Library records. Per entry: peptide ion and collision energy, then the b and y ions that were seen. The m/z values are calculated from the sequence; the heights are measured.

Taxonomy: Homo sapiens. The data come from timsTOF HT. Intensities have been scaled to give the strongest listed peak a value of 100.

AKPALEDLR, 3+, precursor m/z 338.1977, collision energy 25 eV
-----
* 288.203 -> 100 y2
* 297.192 -> 24 b3
* 323.182 -> 7 y5(2+)
* 368.229 -> 17 b4
* 403.230 -> 57 y3
* 471.274 -> 29 y8(2+)
* 481.313 -> 12 b5
* 532.273 -> 59 y4
* 645.357 -> 20 y5
* 716.394 -> 42 y6
* 813.446 -> 17 y7
-----

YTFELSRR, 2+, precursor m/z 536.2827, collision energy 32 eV
-----
* 265.118 -> 66 b2
* 331.220 -> 41 y2
* 418.252 -> 47 y3
* 531.336 -> 45 y4
* 541.229 -> 22 b4
* 654.313 -> 38 b5
* 660.379 -> 100 y5
* 807.447 -> 87 y6
* 897.446 -> 33 b7
* 908.495 -> 55 y7
-----

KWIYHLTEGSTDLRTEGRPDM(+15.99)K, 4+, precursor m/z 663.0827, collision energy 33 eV
-----
* 315.182 -> 33 b2
* 364.698 -> 52 b5(2+)
* 409.175 -> 30 y3
* 421.240 -> 94 b6(2+)
* 536.285 -> 59 b8(2+)
* 591.329 -> 54 b4
* 609.817 -> 100 y10(2+)
* 658.835 -> 39 b11(2+)
* 716.349 -> 75 b12(2+)
* 728.388 -> 41 b5
* 789.881 -> 72 y14(2+)
* 841.472 -> 30 b6
* 854.402 -> 35 y15(2+)
* 904.926 -> 54 y16(2+)
* 949.441 -> 22 y8
* 961.468 -> 49 y17(2+)
* 1029.997 -> 47 y18(2+)
* 1431.690 -> 18 b12
-----

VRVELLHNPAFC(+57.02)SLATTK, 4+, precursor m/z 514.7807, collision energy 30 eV
-----
* 355.732 -> 94 b6(2+)
* 420.245 -> 100 y4
* 424.261 -> 90 b7(2+)
* 481.283 -> 30 b8(2+)
* 529.809 -> 58 b9(2+)
* 533.329 -> 46 y5
* 565.327 -> 93 b10(2+)
* 597.372 -> 35 b5
* 620.361 -> 30 y6
* 710.456 -> 55 b6
* 780.392 -> 34 y7
* 961.558 -> 50 b8
-----

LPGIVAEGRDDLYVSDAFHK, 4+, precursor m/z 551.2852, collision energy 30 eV
-----
* 268.166 -> 33 b3
* 284.172 -> 56 y2
* 352.672 -> 47 y6(2+)
* 381.250 -> 35 b4
* 402.206 -> 56 y7(2+)
* 431.240 -> 25 y3
* 480.318 -> 44 b5
* 483.738 -> 34 y8(2+)
* 502.277 -> 42 y4
* 551.355 -> 26 b6
* 562.291 -> 100 b11(2+)
* 617.304 -> 38 y5
* 618.833 -> 56 b12(2+)
* 680.398 -> 17 b7
* 700.364 -> 48 b13(2+)
* 704.336 -> 71 y6
* 761.868 -> 43 y13(2+)
* 803.405 -> 38 y7
* 826.389 -> 55 y14(2+)
* 861.908 -> 29 y15(2+)
* 911.442 -> 41 y16(2+)
* 966.468 -> 33 y8
* 996.495 -> 21 y18(2+)
* 1079.552 -> 29 y9
* 1123.574 -> 25 b11
* 1194.579 -> 22 y10
* 1236.658 -> 44 b12
-----

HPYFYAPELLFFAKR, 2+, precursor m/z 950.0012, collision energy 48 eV
-----
* 235.119 -> 100 b2
* 303.214 -> 4 y2
* 374.251 -> 13 y3
* 398.182 -> 18 b3
* 521.319 -> 14 y4
* 545.251 -> 21 b4
* 668.388 -> 12 y5
* 708.314 -> 9 b5
* 779.351 -> 8 b6
* 781.472 -> 8 y6
* 876.404 -> 2 b7
* 894.556 -> 15 y7
* 1005.446 -> 5 b8
* 1023.599 -> 5 y8
* 1118.531 -> 2 b9
* 1120.651 -> 45 y9
* 1191.688 -> 31 y10
* 1231.615 -> 3 b10
* 1354.752 -> 12 y11
* 1378.683 -> 4 b11
* 1501.820 -> 11 y12
* 1525.751 -> 3 b12
* 1596.789 -> 1 b13
* 1664.884 -> 11 y13
-----

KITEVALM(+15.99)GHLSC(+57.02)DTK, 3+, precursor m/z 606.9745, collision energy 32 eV
-----
* 610.250 -> 54 y5
* 624.789 -> 60 y11(2+)
* 642.382 -> 54 b6
* 789.369 -> 58 y14(2+)
* 845.911 -> 100 y15(2+)
* 1064.450 -> 63 y9
* 1096.582 -> 48 b10
* 1177.534 -> 62 y10
-----